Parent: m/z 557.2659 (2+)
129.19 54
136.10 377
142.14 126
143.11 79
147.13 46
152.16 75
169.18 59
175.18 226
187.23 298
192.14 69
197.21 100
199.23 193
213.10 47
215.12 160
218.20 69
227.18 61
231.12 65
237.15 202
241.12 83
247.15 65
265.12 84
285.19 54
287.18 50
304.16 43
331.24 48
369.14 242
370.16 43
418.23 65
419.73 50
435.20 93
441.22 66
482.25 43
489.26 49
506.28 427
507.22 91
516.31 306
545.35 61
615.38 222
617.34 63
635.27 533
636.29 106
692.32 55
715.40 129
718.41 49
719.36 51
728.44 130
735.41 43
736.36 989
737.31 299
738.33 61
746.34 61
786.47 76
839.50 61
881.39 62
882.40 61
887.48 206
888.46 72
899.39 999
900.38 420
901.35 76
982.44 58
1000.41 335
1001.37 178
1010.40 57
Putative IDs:
1) LTYTEAMER (0.99)
From protein: Aspartate--tRNA(Asp/Asn) ligase (aspS, Q112K0)
Position in protein: 278-286
Taxon: Trichodesmium erythraeum
Peaks accounted for:
129.19 54 ?
136.10 377 immonium Y
142.14 126 ?
143.11 79 ?
147.13 46 ?
152.16 75 ?
169.18 59 ?
175.18 226 y1
187.23 298 a2
192.14 69 ?
197.21 100 b2-H2O
199.23 193 ?
213.10 47 ?
215.12 160 b2
218.20 69 ?
227.18 61 ?
231.12 65 ?
237.15 202 ?
241.12 83 ?
247.15 65 ?
265.12 84 ?
285.19 54 ?
287.18 50 y2-NH3
304.16 43 y2
331.24 48 ?
369.14 242 y6++
370.16 43 ?
418.23 65 y3-NH3
419.73 50 ?
435.20 93 y3
441.22 66 ?
482.25 43 ?
489.26 49 y4-NH3
506.28 427 y4
507.22 91 y4 13C
516.31 306 ?
545.35 61 ?
615.38 222 ?
617.34 63 y5-H2O
635.27 533 y5
636.29 106 y5 13C
692.32 55 ?
715.40 129 ?
718.41 49 y6-H2O
719.36 51 y6-NH3
728.44 130 ?
735.41 43 ?
736.36 989 y6
737.31 299 y6 13C
738.33 61 ?
746.34 61 ?
786.47 76 ?
839.50 61 ?
881.39 62 y7-H2O
882.40 61 ?
887.48 206 ?
888.46 72 ?
899.39 999 y7
900.38 420 y7 13C
901.35 76 ?
982.44 58 y8-H2O
1000.41 335 y8
1001.37 178 y8 13C
1010.40 57 ?

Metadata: Organism of origin: Trichodesmium erythraeum IMS101. Conditions of this sample: strain: IMS101. Protein cleavage by trypsin. Instrument = Orbitrap Fusion. Fragments were measured at unit resolution, so match them within 0.5 m/z.